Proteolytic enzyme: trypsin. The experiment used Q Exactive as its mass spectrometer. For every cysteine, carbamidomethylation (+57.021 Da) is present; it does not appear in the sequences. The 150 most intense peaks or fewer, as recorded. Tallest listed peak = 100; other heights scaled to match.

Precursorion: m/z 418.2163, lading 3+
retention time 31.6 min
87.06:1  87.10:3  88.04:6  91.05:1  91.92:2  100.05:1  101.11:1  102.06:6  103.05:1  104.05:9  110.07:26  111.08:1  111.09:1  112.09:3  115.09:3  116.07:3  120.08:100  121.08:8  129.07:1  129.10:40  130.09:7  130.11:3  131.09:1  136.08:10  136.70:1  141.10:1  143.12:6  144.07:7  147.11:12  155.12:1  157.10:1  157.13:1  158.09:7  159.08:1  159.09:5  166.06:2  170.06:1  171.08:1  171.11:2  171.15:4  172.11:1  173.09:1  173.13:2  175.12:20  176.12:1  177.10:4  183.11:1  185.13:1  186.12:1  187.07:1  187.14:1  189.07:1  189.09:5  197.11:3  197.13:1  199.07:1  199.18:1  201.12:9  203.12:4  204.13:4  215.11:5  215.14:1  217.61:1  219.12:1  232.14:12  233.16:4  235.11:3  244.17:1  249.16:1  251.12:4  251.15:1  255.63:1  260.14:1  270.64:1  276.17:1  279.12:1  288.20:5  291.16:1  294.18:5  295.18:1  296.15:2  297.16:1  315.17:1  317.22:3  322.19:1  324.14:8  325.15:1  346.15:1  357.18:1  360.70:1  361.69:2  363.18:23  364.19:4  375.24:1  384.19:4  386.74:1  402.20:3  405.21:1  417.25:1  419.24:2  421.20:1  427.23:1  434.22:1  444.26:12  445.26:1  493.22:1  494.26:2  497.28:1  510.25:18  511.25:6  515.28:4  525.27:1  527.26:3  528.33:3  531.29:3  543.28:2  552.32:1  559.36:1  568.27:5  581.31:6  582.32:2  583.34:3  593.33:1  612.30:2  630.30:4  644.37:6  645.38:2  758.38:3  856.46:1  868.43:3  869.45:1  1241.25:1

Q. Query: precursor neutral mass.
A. The neutral mass is 1251.627 Da, from (m/z − 1.00728) × 3.

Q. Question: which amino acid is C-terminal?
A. R (arginine).

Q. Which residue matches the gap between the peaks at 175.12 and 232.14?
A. The residue mass of glycine (G) is 57.02, which matches the gap of 57.02.

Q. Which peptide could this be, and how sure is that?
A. DIKGESLFMGR
Probability: 98%
Alternatives: -

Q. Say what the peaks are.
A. 175.12 = y1 +R, 232.14 = y2 +G, 363.18 = y3 +M, 510.25 = y4 +F, 255.63 = y4++, 543.28 = b5, 630.30 = b6 +S, 511.25 = b9++ +LFM, 158.09 = y1-NH3, 215.11 = y2-NH3, 346.15 = y3-NH3, 493.22 = y4-NH3, 525.27 = b5-H2O, 612.30 = b6-H2O, 88.04 = a1, 201.12 = a2, 515.28 = a5, 159.08 = internal GE-CO, 186.12 = internal KG, 187.07 = internal GE, 189.07 = internal MG, 251.12 = internal FM-CO, 279.12 = internal FM, 297.16 = internal KGE-H2O, 315.17 = internal KGE, 402.20 = internal KGES, 101.11 = imm. K, 102.06 = imm. E, 104.05 = imm. M, 112.09 = imm. R-NH3, 120.08 = imm. F, 121.08 = imm. F 13C, 176.12 = y1 13C, 364.19 = y3 13C

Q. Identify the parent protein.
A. Tumor-associated calcium signal transducer 2 (Tacstd2, Q8BGV3), residues 223 to 233.